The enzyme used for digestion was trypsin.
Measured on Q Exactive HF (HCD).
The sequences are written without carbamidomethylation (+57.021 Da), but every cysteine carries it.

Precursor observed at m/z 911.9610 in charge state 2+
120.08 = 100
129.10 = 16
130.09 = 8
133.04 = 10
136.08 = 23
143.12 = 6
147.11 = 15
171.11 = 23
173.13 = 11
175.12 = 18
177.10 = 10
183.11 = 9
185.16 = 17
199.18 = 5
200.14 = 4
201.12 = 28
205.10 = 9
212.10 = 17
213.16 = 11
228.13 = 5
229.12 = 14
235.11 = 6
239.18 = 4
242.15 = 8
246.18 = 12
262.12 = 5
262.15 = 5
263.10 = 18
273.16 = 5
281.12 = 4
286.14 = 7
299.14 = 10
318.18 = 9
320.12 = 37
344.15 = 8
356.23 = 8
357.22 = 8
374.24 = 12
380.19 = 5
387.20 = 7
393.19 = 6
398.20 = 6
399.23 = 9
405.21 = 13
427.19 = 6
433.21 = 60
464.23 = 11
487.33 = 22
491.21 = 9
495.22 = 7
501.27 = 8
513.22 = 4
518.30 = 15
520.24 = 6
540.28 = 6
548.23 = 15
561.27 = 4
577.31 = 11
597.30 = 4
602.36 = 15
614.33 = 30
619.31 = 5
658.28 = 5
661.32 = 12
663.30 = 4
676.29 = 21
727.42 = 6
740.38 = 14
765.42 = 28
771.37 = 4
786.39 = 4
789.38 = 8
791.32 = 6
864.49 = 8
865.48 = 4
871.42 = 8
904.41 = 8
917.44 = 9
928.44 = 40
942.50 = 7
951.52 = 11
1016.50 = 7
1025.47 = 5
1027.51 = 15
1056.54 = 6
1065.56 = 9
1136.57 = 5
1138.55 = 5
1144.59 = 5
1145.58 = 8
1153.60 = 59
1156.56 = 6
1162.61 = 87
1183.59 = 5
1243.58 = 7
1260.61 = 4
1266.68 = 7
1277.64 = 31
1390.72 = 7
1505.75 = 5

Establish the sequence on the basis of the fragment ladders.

Precursor m/z = 911.9610, charge = 2+, neutral mass = 1821.907 Da.

y ions in order from the C-terminus, measured from water plus a proton (19.018):
y1 147.11: +128.09 = K
y2 246.18: +99.07 = V
y3 374.24: +128.06 = Q
y4 487.33: +113.09 = L/I
y5 602.36: +115.03 = D
y6 765.42: +163.06 = Y
y7 864.49: +99.07 = V
y8 951.52: +87.03 = S
y9 1065.56: +114.04 = N
y10 1162.61: +97.05 = P
y11 1277.64: +115.03 = D
y12 1390.72: +113.08 = L/I
y13 1505.75: +115.03 = D
MH+ minus the last y ion: 317.16 = an unresolved gap

b series read N-terminus first; origin at a proton (1.007):
b2 171.11: +170.10 = a mass that would fit A + V, or G + L/I
b3 318.18: +147.07 = F
b4 433.21: +115.03 = D
b6 661.32: +228.11 = a mass that would fit D + L/I, or E + V, or M + P

Putting the steps together: {170.10}FDLDPNSVYDLQVK. This is not a full sequence. L is written for L/I.

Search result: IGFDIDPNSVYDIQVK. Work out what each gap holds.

IG weighs 170.106, for the gap of 170.10.
The whole peptide comes to 1821.915 Da, against 1821.907 measured.

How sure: almost certain
Fragment assignments: imm. F 120.08, y(1)-H2O 129.10, y(1)-NH3 130.09, imm. Y 136.08, a(2) 143.12, y(1) 147.11, b(2) 171.11, int. GF-CO 177.10, int. QV-CO 200.14, int. GF 205.10, int. PN 212.10, int. QV 228.13, int. DI 229.12, int. FD-CO 235.11, int. IQ 242.15, y(2) 246.18, int. FD 263.10, int. PNS-H2O 281.12, int. PNS 299.14, b(3) 318.18, int. GFD 320.12, int. DID 344.15, y(3)-H2O 356.23, y(3) 374.24, int. PNSV 398.20, a(4) 405.21, b(4) 433.21, y(4) 487.33, int. FDID 491.21, int. YDIQ 520.24, int. PNSVY 561.27, y(5) 602.36, b(6) 661.32, int. PNSVYD 676.29, y(6) 765.42, y(7) 864.49, y(8) 951.52, y(9) 1065.56, y(10)-H2O 1144.59, y(10)-NH3 1145.58, y(10) 1162.61, y(11)-NH3 1260.61, y(11) 1277.64, y(12) 1390.72, y(13) 1505.75
Probably co-isolated: SLESM[+15.9949]VTFNLGSSVIPNSQIPNVER, charge 3, m/z 912.13; its peaks: y(1) 175.12, b(2) 201.12, y(5) 614.33, b(6) 663.30, y(6) 727.42, y(8) 942.50, b(9) 1025.47, y(9) 1056.54, b(10) 1138.55, y(10) 1153.60, y(11) 1266.68